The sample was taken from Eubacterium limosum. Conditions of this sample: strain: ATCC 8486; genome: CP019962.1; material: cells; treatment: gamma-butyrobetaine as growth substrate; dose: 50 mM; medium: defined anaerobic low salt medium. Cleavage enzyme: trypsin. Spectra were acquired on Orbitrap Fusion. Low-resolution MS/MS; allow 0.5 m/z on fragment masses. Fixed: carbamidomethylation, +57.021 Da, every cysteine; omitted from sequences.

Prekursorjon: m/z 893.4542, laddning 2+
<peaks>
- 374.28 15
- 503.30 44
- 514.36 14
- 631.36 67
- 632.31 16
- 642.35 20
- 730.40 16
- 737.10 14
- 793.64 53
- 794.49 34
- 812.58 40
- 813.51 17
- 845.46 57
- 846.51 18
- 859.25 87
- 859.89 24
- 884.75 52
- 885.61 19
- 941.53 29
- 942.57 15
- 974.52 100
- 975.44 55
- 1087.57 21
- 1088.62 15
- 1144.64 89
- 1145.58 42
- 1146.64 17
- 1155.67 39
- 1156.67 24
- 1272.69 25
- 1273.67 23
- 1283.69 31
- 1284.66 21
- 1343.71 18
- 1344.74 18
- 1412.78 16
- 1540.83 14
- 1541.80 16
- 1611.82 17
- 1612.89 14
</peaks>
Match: TVIEAQGIEDVQEQAR (0.99)
Matched intensity: 84%
Bonds covered: 14 of 15
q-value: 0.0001
Ions assigned:
mz,ion
974.52,y8
1144.64,y10
631.36,y5
845.46,y7
975.44,y8 M+1
793.64,y14(2+)
884.75,precursor-H2O(2+)
503.30,y4
1145.58,y10 M+1
812.58,b8
1155.67,b11
1283.69,b12
941.53,b9
1272.69,y11
1156.67,b11 M+1
1273.67,y11 M+1
1087.57,y9
1284.66,b12 M+1
642.35,b6
846.51,y7 M+1
1343.71,y12
1344.74,y12 M+1
1611.82,b15
813.51,b8 M+1
1412.78,b13
730.40,y6
632.31,y5 M+1
942.57,b9 M+1
374.28,y3
1088.62,y9 M+1
514.36,b5
1612.89,b15 M+1
737.10,y13(2+)
1540.83,b14